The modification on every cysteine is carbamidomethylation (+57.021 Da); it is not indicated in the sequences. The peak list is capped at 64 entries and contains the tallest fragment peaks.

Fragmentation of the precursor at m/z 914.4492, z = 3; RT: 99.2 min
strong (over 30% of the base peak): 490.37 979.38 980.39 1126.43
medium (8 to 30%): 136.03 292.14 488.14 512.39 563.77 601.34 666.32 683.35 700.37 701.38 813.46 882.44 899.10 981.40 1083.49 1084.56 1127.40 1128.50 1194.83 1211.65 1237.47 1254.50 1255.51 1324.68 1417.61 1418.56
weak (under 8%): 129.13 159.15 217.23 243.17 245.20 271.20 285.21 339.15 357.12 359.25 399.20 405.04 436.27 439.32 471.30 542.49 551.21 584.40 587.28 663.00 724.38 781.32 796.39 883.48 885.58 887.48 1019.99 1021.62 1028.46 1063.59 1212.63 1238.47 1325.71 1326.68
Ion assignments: y4+ 436.27; y5+ 551.21; y6+ 666.32; y7+ 781.32; y8+ 882.44; y9+ 979.38; y9++ 490.37; y10+ 1126.43; y10++ 563.77; y11+ 1254.50; y12+ 1417.61; y18++ 1021.62; b2+ 245.20; b3+ 359.25; b4+ 488.14; b5+ 601.34; b6+ 700.37; b7+ 813.46; b10+ 1083.49; b11+ 1211.65; b12+ 1324.68; b12++ 663.00; y1-H2O+ 129.13; y11-NH3+ 1237.47; y16-H2O++ 899.10; b6-NH3+ 683.35; b7-NH3+ 796.39; Imm-Y 136.03; b6+ isotope 701.38; y8+ isotope 883.48; y9+ isotope 980.39; b10+ isotope 1084.56; y10+ isotope 1127.40; b11+ isotope 1212.63; y11-NH3+ isotope 1238.47; y11+ isotope 1255.51; b12+ isotope 1325.71; y12+ isotope 1418.56
Assignment: LMNELVINGVQIYQFPTDDDTTSK
Chance of being right: 0.99
Modifications: none | Intensity explained: 76% | Source protein: Septin-10 (Septin10, Q8C650) | Residues: 198-221 | Neutral mass: 2740.326 Da | Order not fixed by the main ion series: L1-M2, N8-V10, T21-K24

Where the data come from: The sample originates from Mus musculus. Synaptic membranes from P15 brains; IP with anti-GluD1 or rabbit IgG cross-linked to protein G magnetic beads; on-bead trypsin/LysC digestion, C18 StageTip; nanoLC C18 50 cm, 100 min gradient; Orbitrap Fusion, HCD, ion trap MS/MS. Recorded for this sample: strain: Swiss; material: brain synaptic membrane fraction; time: postnatal day 15; extract: immunoprecipitation, on-bead tryptic digest. Proteolytic enzyme: trypsin. MS instrument: Orbitrap Fusion Lumos | fragmentation: HCD. MS2 resolution: low (0.5 m/z tolerance).